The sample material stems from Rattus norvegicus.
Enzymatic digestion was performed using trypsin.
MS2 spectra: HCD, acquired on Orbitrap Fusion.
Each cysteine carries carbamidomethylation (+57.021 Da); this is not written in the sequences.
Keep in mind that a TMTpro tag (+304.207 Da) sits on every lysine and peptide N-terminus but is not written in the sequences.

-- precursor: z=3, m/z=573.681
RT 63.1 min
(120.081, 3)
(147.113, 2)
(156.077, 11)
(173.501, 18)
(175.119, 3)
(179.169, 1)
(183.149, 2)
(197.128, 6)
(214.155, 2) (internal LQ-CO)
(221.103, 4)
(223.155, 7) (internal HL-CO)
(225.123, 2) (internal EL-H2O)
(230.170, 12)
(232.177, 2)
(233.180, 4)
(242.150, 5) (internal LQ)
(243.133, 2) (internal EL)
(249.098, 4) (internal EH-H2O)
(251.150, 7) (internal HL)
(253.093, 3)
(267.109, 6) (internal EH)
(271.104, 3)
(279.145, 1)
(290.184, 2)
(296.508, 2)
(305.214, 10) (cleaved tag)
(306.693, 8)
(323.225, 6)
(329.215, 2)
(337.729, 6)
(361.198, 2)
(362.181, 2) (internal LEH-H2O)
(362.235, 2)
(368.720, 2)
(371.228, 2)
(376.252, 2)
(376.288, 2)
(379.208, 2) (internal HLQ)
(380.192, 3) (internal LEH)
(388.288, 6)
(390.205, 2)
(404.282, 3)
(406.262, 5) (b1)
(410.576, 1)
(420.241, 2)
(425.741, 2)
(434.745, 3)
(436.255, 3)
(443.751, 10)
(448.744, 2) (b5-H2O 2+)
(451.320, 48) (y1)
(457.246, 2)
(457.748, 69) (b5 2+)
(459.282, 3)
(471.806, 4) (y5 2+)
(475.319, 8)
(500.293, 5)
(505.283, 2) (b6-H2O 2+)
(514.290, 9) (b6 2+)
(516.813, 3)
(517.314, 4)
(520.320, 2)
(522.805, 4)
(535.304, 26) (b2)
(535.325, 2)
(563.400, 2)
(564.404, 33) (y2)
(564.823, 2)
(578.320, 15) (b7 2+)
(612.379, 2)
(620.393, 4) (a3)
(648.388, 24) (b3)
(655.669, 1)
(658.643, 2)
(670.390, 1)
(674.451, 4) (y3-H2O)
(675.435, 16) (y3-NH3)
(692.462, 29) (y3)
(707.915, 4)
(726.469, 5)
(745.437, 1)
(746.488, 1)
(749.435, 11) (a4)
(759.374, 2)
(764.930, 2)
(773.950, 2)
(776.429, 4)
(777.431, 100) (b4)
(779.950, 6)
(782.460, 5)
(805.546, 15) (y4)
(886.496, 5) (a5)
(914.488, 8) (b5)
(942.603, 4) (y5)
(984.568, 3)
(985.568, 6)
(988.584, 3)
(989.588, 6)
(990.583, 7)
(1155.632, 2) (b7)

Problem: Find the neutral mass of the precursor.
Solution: That works out to 1718.021 Da: (m/z − 1.00728) × 3.

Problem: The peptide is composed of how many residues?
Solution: It has 9 residues.

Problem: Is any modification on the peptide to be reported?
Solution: No modifications to list.

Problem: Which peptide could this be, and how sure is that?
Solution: TELEHLQLK [99%]

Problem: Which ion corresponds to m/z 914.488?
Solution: That peak, m/z 914.488, is b5: the first 5 residues (TELEH), charge 1+.

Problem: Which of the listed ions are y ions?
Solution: y1, y2, y3, y4 and y5.

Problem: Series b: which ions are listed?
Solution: b1, b2, b3, b4, b5, b6 and b7.